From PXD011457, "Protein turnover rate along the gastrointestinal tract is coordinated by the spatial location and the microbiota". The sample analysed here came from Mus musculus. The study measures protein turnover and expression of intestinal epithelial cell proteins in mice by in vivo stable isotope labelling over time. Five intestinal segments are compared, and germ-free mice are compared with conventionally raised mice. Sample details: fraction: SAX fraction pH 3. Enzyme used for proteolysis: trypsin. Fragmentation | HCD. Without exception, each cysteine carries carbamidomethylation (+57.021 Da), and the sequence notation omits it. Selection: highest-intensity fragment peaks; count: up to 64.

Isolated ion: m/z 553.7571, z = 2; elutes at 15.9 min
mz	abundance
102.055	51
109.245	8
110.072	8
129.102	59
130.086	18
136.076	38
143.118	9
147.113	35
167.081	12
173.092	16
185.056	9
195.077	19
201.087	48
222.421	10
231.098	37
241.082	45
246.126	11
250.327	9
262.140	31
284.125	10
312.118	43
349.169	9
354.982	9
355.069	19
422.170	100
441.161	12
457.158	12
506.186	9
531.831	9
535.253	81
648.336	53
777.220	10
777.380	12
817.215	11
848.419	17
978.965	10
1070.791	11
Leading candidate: EEAEIICDK
Probability: 99%
PTMs: only the fixed ones; Theoretical neutral mass: 1105.4961 Da; Share of listed intensity explained: 72%; Bonds covered: 7 of 8; Taxon: Mus musculus; Precursor neutral mass: 1105.500 Da; Order not shown by the fragments: none
Peak labels: 147.113: y1, 262.140: y2, 422.170: y3, 535.253: y4, 648.336: y5, 777.380: y6, 848.419: y7, 129.102: y1-H2O, 130.086: y1-NH3, 241.082: b2-H2O, 312.118: b3-H2O, 441.161: b4-H2O, 102.055: a1, 231.098: a2, 173.092: int EA-CO, 201.087: int EA